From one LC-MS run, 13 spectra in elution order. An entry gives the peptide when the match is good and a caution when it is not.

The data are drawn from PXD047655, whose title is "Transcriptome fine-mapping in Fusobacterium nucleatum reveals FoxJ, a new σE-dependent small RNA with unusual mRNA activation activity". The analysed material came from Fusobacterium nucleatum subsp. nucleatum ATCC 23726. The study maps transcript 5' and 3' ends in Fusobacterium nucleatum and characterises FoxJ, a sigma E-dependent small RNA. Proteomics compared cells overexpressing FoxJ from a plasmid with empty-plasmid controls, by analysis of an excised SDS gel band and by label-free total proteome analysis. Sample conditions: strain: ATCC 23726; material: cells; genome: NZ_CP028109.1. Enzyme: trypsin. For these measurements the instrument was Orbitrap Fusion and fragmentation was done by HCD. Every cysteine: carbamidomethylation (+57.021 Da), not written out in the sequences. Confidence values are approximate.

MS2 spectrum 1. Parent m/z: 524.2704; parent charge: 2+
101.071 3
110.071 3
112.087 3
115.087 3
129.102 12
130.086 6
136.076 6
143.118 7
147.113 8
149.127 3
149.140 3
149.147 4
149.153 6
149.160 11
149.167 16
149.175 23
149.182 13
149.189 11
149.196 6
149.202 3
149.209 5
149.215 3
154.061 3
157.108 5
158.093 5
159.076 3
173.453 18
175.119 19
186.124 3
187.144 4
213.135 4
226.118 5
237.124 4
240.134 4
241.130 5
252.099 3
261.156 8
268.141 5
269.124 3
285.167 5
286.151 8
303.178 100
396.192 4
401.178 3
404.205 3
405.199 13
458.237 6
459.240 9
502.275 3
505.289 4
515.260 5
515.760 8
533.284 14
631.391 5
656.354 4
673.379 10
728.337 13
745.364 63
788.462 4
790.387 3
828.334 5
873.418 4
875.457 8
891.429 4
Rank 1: RTFQPN[+0.9840]QR
Confidence in the match: near certain, 99%
Could also be: none close
Theoretical neutral mass: 1046.5257 Da
Error: +0.5 ppm
Matched intensity: 49%
Matched peaks:
imm. Q 101.071
imm. R-NH3 112.087
y1-H2O 157.108
y1-NH3 158.093
y1 175.119
internal QP 226.118
b2-NH3 241.130
y2-H2O 285.167
y2-NH3 286.151
y2 303.178
y3-NH3 401.178
a4 505.289
y4 515.260
parent-NH3++ 515.760
b4 533.284
b6-NH3 728.337
b6 745.364
y6 790.387
b7 873.418
y7 891.429

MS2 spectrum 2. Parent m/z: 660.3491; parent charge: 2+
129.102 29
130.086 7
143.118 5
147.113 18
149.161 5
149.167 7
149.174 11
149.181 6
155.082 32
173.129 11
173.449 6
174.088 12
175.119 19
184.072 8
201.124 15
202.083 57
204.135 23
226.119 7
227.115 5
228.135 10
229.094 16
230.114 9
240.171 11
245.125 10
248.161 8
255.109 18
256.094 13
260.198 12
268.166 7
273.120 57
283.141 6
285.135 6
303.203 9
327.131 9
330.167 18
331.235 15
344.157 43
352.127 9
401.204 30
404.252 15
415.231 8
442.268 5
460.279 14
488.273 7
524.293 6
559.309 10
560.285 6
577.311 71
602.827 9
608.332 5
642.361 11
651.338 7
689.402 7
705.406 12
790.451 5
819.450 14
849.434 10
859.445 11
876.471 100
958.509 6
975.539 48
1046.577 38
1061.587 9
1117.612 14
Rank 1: NSAAVGNKPGFTR picked at isotope +1
Confidence in the match: near certain, 99%
Could also be: none close
Theoretical neutral mass: 1317.6789 Da
Matched intensity: 62%
Matched peaks:
internal PG 155.082
a2 174.088
y1 175.119
b2-H2O 184.072
b2 202.083
internal AVG 228.135
internal SAA 230.114
a3 245.125
b3-H2O 255.109
b3-NH3 256.094
b3 273.120
b4-NH3 327.131
b4 344.157
y9++ 488.273
y11++ 559.309
y5-NH3 560.285
y5 577.311
y12++ 602.827
parent-NH3++ 651.338
y6 705.406
y7 819.450
y8-NH3 859.445
y8 876.471
y9-NH3 958.509
y9 975.539
y10 1046.577
y11 1117.612

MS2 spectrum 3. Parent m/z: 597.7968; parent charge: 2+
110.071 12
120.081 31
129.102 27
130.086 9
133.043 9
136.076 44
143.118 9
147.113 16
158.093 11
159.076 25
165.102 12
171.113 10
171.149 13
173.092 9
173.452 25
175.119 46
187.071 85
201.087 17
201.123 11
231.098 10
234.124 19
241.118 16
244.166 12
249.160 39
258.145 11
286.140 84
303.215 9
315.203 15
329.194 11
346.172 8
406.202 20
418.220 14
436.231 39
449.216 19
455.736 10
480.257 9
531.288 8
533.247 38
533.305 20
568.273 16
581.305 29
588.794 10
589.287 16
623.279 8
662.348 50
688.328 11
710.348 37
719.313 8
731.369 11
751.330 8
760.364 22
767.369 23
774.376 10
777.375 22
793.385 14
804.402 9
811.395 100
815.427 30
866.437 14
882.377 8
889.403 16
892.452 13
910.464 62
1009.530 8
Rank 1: NFRN[+0.9840]EGISTR
Confidence in the match: near certain, 99%
Could also be: none close
Theoretical neutral mass: 1193.5789 Da
Error: +0.1 ppm
Matched intensity: 22%
Matched peaks:
imm. F 120.081
y1-NH3 158.093
y1 175.119
a2 234.124
internal GIS 258.145
y3-NH3 346.172
b3 418.220
b4 533.247
y5 533.305
parent-H2O++ 588.794
parent-NH3++ 589.287
y6 662.348
b6 719.313
y7 777.375

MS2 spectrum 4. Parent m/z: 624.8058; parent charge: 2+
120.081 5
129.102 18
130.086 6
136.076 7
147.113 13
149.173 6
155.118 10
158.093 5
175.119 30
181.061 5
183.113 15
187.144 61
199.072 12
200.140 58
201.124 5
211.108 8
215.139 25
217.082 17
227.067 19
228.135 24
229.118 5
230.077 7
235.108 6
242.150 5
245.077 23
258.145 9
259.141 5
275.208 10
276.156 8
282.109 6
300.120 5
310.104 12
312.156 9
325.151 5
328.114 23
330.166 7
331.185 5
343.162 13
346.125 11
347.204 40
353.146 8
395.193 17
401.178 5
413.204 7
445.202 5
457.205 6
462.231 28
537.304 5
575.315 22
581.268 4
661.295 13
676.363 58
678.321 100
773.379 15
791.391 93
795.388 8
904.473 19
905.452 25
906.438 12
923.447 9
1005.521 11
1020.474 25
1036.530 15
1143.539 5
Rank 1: NLDNIPYNER picked at isotope +1
Confidence in the match: near certain, 99%
Could also be: none close
Theoretical neutral mass: 1246.5942 Da
Matched intensity: 32%
Matched peaks:
imm. Y 136.076
y1-NH3 158.093
y1 175.119
a2 200.140
internal LD-CO 201.124
b2-NH3 211.108
b2 228.135
internal LD 229.118
internal DN 230.077
b3-H2O 325.151
b3 343.162
y3-NH3 401.178
b4 457.205
y4 581.268
y5-NH3 661.295
y5 678.321
y7 905.452
y8 1020.474

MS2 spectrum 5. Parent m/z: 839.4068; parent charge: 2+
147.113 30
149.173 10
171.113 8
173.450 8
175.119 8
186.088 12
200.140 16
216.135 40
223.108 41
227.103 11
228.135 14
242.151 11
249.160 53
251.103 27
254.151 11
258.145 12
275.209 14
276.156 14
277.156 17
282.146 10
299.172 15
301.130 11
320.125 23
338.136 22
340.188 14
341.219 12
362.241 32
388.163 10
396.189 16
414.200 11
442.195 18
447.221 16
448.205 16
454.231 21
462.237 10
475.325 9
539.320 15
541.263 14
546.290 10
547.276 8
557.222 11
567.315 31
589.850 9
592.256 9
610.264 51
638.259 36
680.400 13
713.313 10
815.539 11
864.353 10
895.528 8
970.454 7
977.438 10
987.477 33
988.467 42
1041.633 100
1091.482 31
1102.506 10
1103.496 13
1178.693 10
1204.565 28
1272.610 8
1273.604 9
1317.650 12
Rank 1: YLQGIDPTNEVGN[+0.9840]EK
Confidence in the match: likely, 65%
Could also be: YLQGIDPTN[+0.9840]EVGNEK - long shot, 25%
These differ only in where the modification sits.
Matched peaks for the first candidate:
y1 147.113
a2 249.160
y2-H2O 258.145
y2 276.156
b2 277.156
y4 448.205
b4 462.237
y5 547.276
y9-H2O 970.454
y9 988.467
y10 1103.496
y12 1273.604

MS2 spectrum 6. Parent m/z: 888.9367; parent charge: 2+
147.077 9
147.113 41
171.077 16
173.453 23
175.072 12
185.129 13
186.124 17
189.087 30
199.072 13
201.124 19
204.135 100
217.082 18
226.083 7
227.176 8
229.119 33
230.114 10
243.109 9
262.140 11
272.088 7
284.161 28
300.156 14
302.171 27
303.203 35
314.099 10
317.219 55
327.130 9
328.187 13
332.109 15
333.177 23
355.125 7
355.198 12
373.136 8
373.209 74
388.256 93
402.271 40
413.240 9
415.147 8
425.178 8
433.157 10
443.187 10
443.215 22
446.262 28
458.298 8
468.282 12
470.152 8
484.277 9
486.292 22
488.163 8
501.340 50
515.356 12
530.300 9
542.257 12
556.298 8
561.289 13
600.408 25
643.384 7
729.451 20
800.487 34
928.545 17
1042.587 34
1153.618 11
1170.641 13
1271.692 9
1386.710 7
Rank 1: SSN[+0.9840]TDTQNQAEVIALGK
Confidence in the match: near certain, 98%
Could also be: none close
Theoretical neutral mass: 1775.8537 Da
Error: +2.9 ppm
Matched intensity: 60%
Matched peaks:
a2 147.077
y1 147.113
b2 175.072
internal IA 185.129
y2-H2O 186.124
internal N[+0.9840]T-CO 189.087
internal N[+0.9840]T-H2O 199.072
internal EV-CO 201.124
y2 204.135
internal N[+0.9840]T 217.082
internal EV 229.119
internal TQ 230.114
internal QN 243.109
b3-H2O 272.088
internal AEV 300.156
internal N[+0.9840]TD-H2O 314.099
y3 317.219
internal N[+0.9840]TD 332.109
b4-H2O 373.136
y4 388.256
internal AEVI 413.240
internal N[+0.9840]TDT 433.157
internal NQAE 443.187
b5-H2O 488.163
y5 501.340
y6 600.408
y7 729.451
y8 800.487
y9 928.545
y10 1042.587
y11-NH3 1153.618
y11 1170.641
y12 1271.692
y13 1386.710

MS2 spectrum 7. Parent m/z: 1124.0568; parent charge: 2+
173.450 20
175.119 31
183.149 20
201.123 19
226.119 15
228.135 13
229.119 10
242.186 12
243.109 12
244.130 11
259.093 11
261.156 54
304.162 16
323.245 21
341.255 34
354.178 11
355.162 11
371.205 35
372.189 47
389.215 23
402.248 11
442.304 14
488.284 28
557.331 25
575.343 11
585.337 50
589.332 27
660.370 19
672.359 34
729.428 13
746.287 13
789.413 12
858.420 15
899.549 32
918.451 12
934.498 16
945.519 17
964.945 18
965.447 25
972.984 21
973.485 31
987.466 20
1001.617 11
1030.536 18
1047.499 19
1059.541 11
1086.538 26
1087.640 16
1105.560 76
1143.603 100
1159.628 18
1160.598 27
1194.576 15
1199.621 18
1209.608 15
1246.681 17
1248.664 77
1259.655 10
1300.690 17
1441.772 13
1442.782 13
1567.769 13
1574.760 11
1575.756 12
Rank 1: KLVTDN[+0.9840]GEEVIEEEATVQNK picked at isotope +1
Confidence in the match: very likely, 90%
Could also be: none close
Theoretical neutral mass: 2245.0962 Da
Matched intensity: 38%
Matched peaks:
b2 242.186
y2-NH3 244.130
y2 261.156
b3-H2O 323.245
b3 341.255
y3-H2O 371.205
y3-NH3 372.189
y3 389.215
b4 442.304
y4 488.284
b5 557.331
y5 589.332
y6 660.370
b6 672.359
y7 789.413
b8 858.420
y8 918.451
b9 987.466
y9 1047.499
b10 1086.538
b11 1199.621
y11 1259.655
y14 1574.760
y14 isotope 1575.756

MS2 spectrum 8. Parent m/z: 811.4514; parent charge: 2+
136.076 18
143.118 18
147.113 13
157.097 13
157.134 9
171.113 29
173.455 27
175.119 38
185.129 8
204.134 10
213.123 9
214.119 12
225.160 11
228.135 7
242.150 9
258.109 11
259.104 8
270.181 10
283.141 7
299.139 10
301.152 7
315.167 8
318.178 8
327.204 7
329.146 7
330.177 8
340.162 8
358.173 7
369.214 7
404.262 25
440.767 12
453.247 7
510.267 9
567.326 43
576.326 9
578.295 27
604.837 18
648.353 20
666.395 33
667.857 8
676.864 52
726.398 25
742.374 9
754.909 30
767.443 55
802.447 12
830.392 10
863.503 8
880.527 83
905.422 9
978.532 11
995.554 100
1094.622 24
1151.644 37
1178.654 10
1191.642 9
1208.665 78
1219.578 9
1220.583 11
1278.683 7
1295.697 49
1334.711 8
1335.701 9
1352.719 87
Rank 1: LGVGSGGVDLTVYSK[+14.0157]R
Confidence in the match: very likely, 90%
Could also be: none close
Theoretical neutral mass: 1620.8835 Da
Error: +2.9 ppm
Matched intensity: 80%
Matched peaks:
imm. Y 136.076
a2 143.118
internal GV 157.097
b2 171.113
y1 175.119
internal GVG 214.119
internal GSGG 259.104
b3 270.181
internal GVGS 301.152
b4 327.204
internal GGVD 329.146
y3 404.262
b6-H2O 453.247
b7-H2O 510.267
y4 567.326
y10++ 576.326
y11++ 604.837
y12++ 648.353
y5 666.395
y13-H2O++ 667.857
y13++ 676.864
y14++ 726.398
b9 742.374
y15++ 754.909
y6 767.443
parent-H2O++ 802.447
y7-NH3 863.503
y7 880.527
y8-NH3 978.532
y8 995.554
y9 1094.622
y10 1151.644
y11-NH3 1191.642
y11 1208.665
y12-NH3 1278.683
y12 1295.697
y13-H2O 1334.711
y13-NH3 1335.701
y13 1352.719

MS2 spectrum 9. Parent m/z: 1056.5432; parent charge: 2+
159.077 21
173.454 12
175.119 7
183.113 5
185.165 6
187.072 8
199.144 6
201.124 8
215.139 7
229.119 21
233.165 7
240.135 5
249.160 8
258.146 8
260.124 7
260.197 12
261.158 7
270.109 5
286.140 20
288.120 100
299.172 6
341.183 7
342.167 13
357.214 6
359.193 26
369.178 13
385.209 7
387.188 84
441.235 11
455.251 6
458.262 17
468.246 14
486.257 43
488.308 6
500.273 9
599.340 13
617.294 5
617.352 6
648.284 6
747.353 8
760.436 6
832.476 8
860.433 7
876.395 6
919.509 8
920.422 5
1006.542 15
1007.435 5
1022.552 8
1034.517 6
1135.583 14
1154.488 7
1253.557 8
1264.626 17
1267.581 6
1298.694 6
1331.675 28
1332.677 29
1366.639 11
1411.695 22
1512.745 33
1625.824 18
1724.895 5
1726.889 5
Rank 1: TGEVVITFEESSSKEEVIK picked at isotope +1
Confidence in the match: near certain, 99%
Could also be: none close
Theoretical neutral mass: 2110.0681 Da
Matched intensity: 70%
Matched peaks:
b2 159.077
internal GE 187.072
internal VV 199.144
internal EV-CO 201.124
internal IT 215.139
internal EV 229.119
internal KE-H2O 240.135
internal KE 258.146
a3 260.124
y2 260.197
b3-H2O 270.109
internal GEV 286.140
b3 288.120
a4 359.193
b4-H2O 369.178
internal GEVV 385.209
b4 387.188
a5 458.262
b5-H2O 468.246
b5 486.257
y4 488.308
b6 599.340
y5 617.352
y7 832.476
y8 919.509
y9 1006.542
y10 1135.583
y11 1264.626
b13 1366.639
y12 1411.695
y13 1512.745
y14 1625.824
y15 1724.895

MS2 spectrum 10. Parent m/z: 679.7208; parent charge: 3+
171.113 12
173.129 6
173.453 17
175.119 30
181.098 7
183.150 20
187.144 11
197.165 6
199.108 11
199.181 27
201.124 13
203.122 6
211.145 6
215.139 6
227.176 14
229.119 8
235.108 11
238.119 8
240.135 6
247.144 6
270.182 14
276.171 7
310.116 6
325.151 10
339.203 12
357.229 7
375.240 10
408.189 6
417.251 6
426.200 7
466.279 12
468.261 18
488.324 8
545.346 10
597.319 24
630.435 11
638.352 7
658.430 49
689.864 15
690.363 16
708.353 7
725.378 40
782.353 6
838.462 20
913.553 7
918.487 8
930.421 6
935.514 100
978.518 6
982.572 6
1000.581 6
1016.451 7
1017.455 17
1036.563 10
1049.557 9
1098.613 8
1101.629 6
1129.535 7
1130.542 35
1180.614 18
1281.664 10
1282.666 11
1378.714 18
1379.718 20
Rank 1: KFVLGLPTGSTPLQMYKR picked at isotope +1
Confidence in the match: near certain, 99%
Could also be: none close
Theoretical neutral mass: 2035.1289 Da
Matched intensity: 68%
Matched peaks:
internal LG 171.113
y1 175.119
internal PT-H2O 181.098
internal LP-CO 183.150
internal PT 199.108
internal LP 211.145
internal FV 247.144
internal VLG 270.182
b2 276.171
internal PLQ 339.203
b3-H2O 357.229
b3 375.240
internal FVLG 417.251
y3 466.279
y7++ 468.261
b4 488.324
b5 545.346
y4 597.319
a6 630.435
b6 658.430
y12++ 689.864
y12++ isotope 690.363
y5-NH3 708.353
y5 725.378
y6 838.462
b9 913.553
y7-NH3 918.487
y7 935.514
b10-H2O 982.572
b10 1000.581
y8 1036.563
b11 1101.629
y10 1180.614
y11 1281.664
y11 isotope 1282.666
y12 1378.714
y12 isotope 1379.718

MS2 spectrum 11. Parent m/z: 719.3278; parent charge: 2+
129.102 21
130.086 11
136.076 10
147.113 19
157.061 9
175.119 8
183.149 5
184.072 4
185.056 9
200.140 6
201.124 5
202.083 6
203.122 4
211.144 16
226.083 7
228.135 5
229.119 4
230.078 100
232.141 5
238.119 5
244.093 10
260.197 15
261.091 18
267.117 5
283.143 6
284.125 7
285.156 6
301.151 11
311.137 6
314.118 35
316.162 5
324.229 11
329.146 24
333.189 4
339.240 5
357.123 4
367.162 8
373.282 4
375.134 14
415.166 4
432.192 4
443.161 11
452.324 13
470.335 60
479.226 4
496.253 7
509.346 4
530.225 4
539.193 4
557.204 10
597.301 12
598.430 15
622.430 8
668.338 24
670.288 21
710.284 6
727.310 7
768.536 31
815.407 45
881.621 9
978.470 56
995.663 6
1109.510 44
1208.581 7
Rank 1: NN[+0.9840]VMYFATYTGR
Confidence in the match: likely, 80%
Could also be: N[+0.9840]NVMYFATYTGR - long shot, 20%
These differ only in where the modification sits.
Matched peaks for the first candidate:
imm. Y 136.076
y1 175.119
a2 202.083
b2 230.078
y2 232.141
a3 301.151
b3-H2O 311.137
y3-NH3 316.162
b3 329.146
y3 333.189
b4-NH3 443.161
y4-NH3 479.226
y4 496.253
y5 597.301
y6 668.338
y7 815.407
y8 978.470
y9 1109.510
y10 1208.581

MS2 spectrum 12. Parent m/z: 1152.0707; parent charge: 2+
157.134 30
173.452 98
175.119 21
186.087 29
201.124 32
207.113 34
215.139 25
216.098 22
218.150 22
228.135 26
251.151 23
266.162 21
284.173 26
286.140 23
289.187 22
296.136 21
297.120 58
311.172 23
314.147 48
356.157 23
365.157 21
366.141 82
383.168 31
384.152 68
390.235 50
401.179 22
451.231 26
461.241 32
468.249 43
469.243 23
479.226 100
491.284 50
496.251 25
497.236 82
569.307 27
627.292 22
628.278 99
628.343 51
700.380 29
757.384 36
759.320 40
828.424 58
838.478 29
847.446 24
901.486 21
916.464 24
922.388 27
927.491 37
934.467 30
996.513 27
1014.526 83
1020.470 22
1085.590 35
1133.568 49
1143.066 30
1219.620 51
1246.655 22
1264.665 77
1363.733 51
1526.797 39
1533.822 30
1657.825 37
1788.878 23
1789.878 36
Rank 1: QGQSLMMYVIHSVAEHTTAAK picked at isotope +1
Confidence in the match: near certain, 99%
Could also be: none close
Theoretical neutral mass: 2301.1246 Da
Matched intensity: 58%
Matched peaks:
b2 186.087
y2-NH3 201.124
internal QS 216.098
y2 218.150
internal IH 251.151
y3 289.187
b3-H2O 296.136
b3-NH3 297.120
b3 314.147
b4-H2O 383.168
b4-NH3 384.152
y4 390.235
b4 401.179
y5 491.284
b5-H2O 496.251
b5-NH3 497.236
b6-H2O 627.292
b6-NH3 628.278
y6 628.343
y7 757.384
b7-NH3 759.320
y8 828.424
b8-NH3 922.388
y9 927.491
y10-H2O 996.513
y10 1014.526
b9-H2O 1020.470
parent-NH3++ 1143.066
y12-H2O 1246.655
y12 1264.665
y13 1363.733
y14 1526.797
y15 1657.825
y16 1788.878
y16 isotope 1789.878

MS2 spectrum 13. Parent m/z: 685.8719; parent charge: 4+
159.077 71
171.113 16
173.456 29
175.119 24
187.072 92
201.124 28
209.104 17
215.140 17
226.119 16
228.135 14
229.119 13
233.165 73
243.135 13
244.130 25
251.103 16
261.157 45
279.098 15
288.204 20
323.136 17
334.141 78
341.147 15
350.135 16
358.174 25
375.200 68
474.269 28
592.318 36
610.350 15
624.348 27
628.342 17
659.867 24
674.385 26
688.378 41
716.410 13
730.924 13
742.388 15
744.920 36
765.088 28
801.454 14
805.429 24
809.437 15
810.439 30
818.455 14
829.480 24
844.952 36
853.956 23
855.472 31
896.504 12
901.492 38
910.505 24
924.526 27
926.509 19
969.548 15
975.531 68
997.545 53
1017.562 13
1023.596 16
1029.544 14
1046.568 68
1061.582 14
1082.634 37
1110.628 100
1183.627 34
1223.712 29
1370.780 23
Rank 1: GEFISVGRLDNLAALHAGLMSLVNNK picked at isotope +1
Confidence in the match: very likely, 85%
Could also be: none close
Theoretical neutral mass: 2738.4538 Da
Matched intensity: 45%
Matched peaks:
a2 159.077
internal GL 171.113
b2 187.072
internal IS 201.124
internal HA 209.104
internal NL 228.135
internal LD 229.119
y2-NH3 244.130
y2 261.157
b3 334.141
y3-NH3 358.174
y3 375.200
y4 474.269
y11++ 592.318
y6 674.385
y22+++ 765.088
y7 805.429
y8-NH3 901.492
y9 975.531
y10-NH3 1029.544
y10 1046.568
y11 1183.627